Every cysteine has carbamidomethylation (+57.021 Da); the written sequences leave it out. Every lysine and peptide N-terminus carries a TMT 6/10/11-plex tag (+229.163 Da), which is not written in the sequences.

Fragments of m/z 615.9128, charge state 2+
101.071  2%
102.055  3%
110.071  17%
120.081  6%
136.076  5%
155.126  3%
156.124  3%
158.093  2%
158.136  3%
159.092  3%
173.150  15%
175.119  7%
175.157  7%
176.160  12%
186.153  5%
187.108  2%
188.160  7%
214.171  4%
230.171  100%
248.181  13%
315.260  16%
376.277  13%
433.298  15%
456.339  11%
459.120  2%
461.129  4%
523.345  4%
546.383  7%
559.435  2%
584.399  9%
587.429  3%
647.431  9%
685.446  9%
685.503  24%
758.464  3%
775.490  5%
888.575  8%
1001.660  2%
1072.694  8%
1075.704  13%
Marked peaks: 230.171 intact tag | 315.260 a1 | 433.298 y2 | 376.277 y1 | 456.339 b2 | 647.431 y4 | 584.399 b3 | 685.446 b4 | 888.575 y6 | 546.383 y3 | 775.490 y5 | 758.464 y5-NH3 | 101.071 immonium Q
Suggested sequence: LLQTIGK
Est. probability: 0.99
Modifications: only the fixed ones; Chemical formula: C51[13C]8H105N11[15N]2O14; Calculated mass: 1229.8113 Da; Explained intensity: 54%; Cleavages seen: 6 of 6; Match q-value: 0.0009; Protein match: Tyrosine-protein kinase CSK (CSK, P41240); Protein positions: 197-203; Protein's organism: Homo sapiens; Precursor neutral mass: 1229.811 Da; Order taken from the database: none

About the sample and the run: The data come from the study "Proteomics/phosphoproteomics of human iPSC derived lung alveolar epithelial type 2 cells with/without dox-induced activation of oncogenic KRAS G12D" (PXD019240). The sample was sourced from Homo sapiens. Experimental condition: strain: iPSC line with NKX2-1 GFP and SFTPC tdTomato reporters; material: iPSC-derived alveolar epithelial type 2 cells; genotype: doxycycline-inducible KRAS G12D in AAVS1; extract: whole proteome; tmt mix: doxycycline vs vehicle. enzyme=trypsin. Instrument = Q Exactive HF-X. Peaks come from MaxQuant's processed lists, in which most multiply charged fragments are given as 1+.